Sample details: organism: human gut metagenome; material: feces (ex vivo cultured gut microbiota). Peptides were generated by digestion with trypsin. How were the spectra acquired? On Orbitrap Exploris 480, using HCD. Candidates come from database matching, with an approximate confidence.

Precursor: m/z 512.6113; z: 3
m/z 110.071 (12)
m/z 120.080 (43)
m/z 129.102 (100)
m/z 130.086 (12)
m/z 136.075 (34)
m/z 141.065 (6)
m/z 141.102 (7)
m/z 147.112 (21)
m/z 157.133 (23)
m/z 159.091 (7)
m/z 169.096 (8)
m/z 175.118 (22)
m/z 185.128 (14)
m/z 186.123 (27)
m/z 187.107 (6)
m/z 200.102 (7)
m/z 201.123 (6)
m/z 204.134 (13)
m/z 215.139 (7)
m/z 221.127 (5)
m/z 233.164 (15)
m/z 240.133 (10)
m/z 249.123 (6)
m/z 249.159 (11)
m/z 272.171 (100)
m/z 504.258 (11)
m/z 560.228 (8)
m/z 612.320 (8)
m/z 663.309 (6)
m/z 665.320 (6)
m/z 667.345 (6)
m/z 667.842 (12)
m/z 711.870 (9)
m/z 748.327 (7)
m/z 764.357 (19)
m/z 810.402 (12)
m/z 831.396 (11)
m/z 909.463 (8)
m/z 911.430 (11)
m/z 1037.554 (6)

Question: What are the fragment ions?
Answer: y1-H2O+ (129.10), y1-NH3+ (130.09), imm(Y) (136.08), y1+ (147.11), a2+ (157.13), imm(W) (159.09), b2+ (185.13), y2-H2O+ (186.12), y2-NH3+ (187.11), y2+ (204.13), y10++ (612.32), y11-H2O++ (667.35), y11-NH3++ (667.84), y12++ (711.87), y8+ (909.46), y9+ (1037.55)

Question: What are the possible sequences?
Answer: LAQWKEEGKYVGK - firm

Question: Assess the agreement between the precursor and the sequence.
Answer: The computed m/z is 512.6121; the error is therefore -1.5 ppm.

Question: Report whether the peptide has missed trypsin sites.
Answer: No cut occurred after K5 and K9, so the count is 2.